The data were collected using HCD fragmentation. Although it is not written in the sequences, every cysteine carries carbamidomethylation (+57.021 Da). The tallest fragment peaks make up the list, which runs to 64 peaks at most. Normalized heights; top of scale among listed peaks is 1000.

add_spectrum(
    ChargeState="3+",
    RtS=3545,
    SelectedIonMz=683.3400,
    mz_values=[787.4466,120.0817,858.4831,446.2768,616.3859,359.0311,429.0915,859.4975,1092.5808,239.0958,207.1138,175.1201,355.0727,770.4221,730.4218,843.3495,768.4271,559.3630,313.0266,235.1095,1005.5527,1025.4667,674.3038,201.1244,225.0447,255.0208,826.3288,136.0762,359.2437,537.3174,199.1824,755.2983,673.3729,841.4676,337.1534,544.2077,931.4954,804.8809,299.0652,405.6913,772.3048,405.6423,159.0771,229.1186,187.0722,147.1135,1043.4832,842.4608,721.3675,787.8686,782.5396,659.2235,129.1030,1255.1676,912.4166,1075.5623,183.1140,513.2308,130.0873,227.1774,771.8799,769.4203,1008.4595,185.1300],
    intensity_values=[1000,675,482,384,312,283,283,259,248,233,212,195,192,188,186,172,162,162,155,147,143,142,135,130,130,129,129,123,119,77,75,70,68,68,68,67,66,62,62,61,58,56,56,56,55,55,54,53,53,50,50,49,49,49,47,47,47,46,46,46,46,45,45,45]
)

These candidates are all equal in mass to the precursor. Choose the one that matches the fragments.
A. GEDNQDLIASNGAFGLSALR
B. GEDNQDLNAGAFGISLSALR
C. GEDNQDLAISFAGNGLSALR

The answer is GEDNQDLAISFAGNGLSALR, option C.

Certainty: 0.90
Peak labels:
ion	m/z
y1	175.1201
y3	359.2437
y4	446.2768
y5	559.3630
y6	616.3859
y7	730.4218
y8	787.4466
y9	858.4831
y10	1005.5527
y11	1092.5808
y18²⁺	931.4954
b2	187.0722
b5	544.2077
b6	659.2235
b7	772.3048
b8	843.3495
b10	1043.4832
y8-H2O	769.4203
y8-NH3	770.4221
y9-NH3	841.4676
y11-NH3	1075.5623
b7-NH3	755.2983
b8-NH3	826.3288
b10-H2O	1025.4667
a2	159.0771
int. IS-H2O	183.1140
int. LA	185.1300
int. IS	201.1244
int. SF-CO	207.1138
int. DL	229.1186
int. SF	235.1095
F immonium	120.0817